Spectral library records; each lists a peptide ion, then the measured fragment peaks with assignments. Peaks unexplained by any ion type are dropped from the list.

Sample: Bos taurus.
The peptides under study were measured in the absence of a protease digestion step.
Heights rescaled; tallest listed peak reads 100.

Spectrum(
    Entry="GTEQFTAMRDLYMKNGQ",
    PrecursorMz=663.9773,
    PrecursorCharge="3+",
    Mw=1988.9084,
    mz_values=np.array([101.071, 102.055, 120.080, 130.050, 131.081, 136.075, 141.065, 147.076, 159.076, 187.071, 204.097, 231.096, 240.097, 258.108, 260.141, 270.107, 288.118, 300.129, 301.113, 318.139, 398.166, 429.208, 446.234, 560.250, 577.276, 740.339, 778.871, 968.450, 1124.547, 1255.577, 1326.624, 1427.673, 1557.718, 1574.740, 1684.782, 1685.775, 1702.797, 1813.824, 1831.838]),
    intensity_values=np.array([6, 13, 13, 3, 8, 20, 13, 6, 10, 3, 2, 4, 8, 6, 2, 10, 3, 2, 3, 3, 3, 2, 9, 2, 9, 10, 6, 3, 6, 16, 27, 77, 19, 100, 8, 38, 54, 7, 31]),
    ann=["imm. Q", "imm. E", "imm. F", "y1-NH3+", "a2+", "imm. Y", "b2-H2O+", "y1+", "b2+", "y2-NH3+", "y2+", "internal-TE", "internal-EQ-H2O", "internal-EQ", "internal-MK", "b3-H2O+", "b3+", "y3-H2O+", "y3-NH3+", "y3+", "b4-H2O+", "y4-NH3+", "y4+", "y5-NH3+", "y5+", "y6+", "y13-H2O++", "y8+", "y9+", "y10+", "y11+", "y12+", "y13-NH3+", "y13+", "y14-H2O+", "y14-NH3+", "y14+", "y15-H2O+", "y15+"]
)
Match probability: 99%